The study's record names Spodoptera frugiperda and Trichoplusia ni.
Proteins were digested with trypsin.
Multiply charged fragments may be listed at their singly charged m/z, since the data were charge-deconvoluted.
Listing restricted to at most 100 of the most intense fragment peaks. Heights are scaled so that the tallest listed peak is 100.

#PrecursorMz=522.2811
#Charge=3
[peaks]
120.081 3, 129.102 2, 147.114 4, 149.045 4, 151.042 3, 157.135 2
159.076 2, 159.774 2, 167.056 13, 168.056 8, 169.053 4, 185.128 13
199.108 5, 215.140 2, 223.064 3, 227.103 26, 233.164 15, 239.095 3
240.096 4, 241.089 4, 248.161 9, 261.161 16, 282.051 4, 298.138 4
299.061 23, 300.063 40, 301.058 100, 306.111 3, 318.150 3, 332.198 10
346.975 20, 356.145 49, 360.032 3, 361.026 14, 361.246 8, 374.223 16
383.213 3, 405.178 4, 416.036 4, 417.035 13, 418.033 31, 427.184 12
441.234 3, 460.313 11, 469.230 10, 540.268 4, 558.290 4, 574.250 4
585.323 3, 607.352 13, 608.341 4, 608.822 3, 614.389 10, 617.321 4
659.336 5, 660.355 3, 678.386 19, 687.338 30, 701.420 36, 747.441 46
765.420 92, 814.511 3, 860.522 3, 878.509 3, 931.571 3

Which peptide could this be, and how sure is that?
IFAPEEISAM[Oxidation]VLTK
Match probability: 99%
Next best: nothing close

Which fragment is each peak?
147.11 is y1, 248.16 is y2, 361.25 is y3, 460.31 is y4, 607.35 is y5, 678.39 is y6, 765.42 is y7, 383.21 is y7++, 878.51 is y8, 617.32 is y11++, 261.16 is b2, 332.20 is b3, 558.29 is b5, 687.34 is b6, 129.10 is y1-H2O, 614.39 is y6-CH4SO, 701.42 is y7-CH4SO, 814.51 is y8-CH4SO, 585.32 is y11-CH4SO++, 233.16 is a2, 298.14 is int APE, 306.11 is int SAM[Oxidation], 318.15 is int AM[Oxidation]V, 356.15 is int PEE, 427.18 is int APEE, 469.23 is int PEEI, 120.08 is immonium F

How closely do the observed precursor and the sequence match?
Theory gives m/z 522.2812; the error is then -0.2 ppm.

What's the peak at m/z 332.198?
mz=332.198; ion=b3; description=the first 3 residues (IFA), charge 1+